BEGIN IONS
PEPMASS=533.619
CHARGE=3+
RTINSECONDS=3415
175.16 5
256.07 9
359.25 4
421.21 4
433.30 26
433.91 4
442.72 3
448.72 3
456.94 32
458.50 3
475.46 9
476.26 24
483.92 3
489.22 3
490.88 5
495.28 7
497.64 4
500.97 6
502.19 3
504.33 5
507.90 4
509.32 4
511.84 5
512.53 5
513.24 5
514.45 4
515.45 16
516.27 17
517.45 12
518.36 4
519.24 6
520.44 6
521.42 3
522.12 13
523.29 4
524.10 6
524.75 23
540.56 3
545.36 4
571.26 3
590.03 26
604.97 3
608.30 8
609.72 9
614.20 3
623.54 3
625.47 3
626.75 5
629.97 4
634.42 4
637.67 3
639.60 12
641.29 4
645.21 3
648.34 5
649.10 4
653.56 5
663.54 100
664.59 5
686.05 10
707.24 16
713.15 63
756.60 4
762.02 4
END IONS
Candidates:
- SSVFVVDAKE(+57.02)SFVK 30%
- SSVFVVDAK(+57.02)ESFVK 25%
- SSVFVVDAKESFVK(+57.02) 10%
- another sequence or form 35%
Same sequence; the site is what is uncertain.
Measured neutral mass: 1597.835 Da
Fragment ions under the best match: 175.16 [b2]; 256.07 [b3-H2O]; 421.21 [b4]; 433.30 [y7^2]; 590.03 [y10^2]; 663.54 [y11^2]; 713.15 [y12^2]

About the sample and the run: Organism: Mus musculus. The sample: strain: C57BL/6J; material: soleus muscle; treatment: hindlimb unloading. Protease for the digest: trypsin. MS used: LTQ Orbitrap Elite. Low-resolution MS/MS; allow 0.5 m/z on fragment masses.